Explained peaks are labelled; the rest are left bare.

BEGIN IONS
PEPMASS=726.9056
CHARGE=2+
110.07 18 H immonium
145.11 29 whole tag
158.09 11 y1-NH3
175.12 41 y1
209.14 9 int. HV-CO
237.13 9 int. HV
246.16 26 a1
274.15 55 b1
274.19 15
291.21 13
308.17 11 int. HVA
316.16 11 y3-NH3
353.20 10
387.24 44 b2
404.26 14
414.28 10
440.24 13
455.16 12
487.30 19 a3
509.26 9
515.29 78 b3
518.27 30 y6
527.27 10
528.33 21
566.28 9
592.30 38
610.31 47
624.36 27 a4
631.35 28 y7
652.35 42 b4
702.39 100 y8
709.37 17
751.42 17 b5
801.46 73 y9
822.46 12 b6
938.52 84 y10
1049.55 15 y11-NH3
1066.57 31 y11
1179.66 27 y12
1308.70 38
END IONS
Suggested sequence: (itraq4)-ELQHVALGGAGTR - 99%
PTMs: an iTRAQ 4-plex tag on the N-terminus; Calculated mass: 1451.7967 Da; Matched intensity: 75%; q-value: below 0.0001; Precursor neutral mass: 1451.797 Da; Order taken from the database: G8-T12

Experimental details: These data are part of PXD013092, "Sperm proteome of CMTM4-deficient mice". Sample source (organism): Mus musculus. Sample details: material: sperm; itraq mix: Cmtm4 knockout and wild type. Digestion of the proteins employed trypsin. The data come from Q Exactive.